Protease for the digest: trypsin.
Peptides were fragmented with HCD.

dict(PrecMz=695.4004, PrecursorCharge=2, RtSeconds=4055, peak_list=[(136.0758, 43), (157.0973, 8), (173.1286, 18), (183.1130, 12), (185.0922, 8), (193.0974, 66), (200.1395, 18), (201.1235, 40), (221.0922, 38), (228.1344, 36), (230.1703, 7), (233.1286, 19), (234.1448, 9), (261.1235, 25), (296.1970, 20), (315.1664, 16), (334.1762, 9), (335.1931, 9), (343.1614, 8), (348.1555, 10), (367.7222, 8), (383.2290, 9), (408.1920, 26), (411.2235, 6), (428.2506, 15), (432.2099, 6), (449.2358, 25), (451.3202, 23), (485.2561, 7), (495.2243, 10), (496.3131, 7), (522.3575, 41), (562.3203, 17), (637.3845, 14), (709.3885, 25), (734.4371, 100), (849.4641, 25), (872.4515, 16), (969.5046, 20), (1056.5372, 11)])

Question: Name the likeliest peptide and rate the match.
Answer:
1. LSLNIDPDAK(tmtpro) (99%)

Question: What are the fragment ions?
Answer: 734.44 = y4; 522.36 = y2; 201.12 = b2; 849.46 = y5; 451.32 = y1; 296.20 = b3-H2O; 173.13 = a2; 315.17 = int. SLN; 428.25 = b4; 637.38 = y3; 183.11 = b2-H2O; 343.16 = int. NID; 411.22 = b4-NH3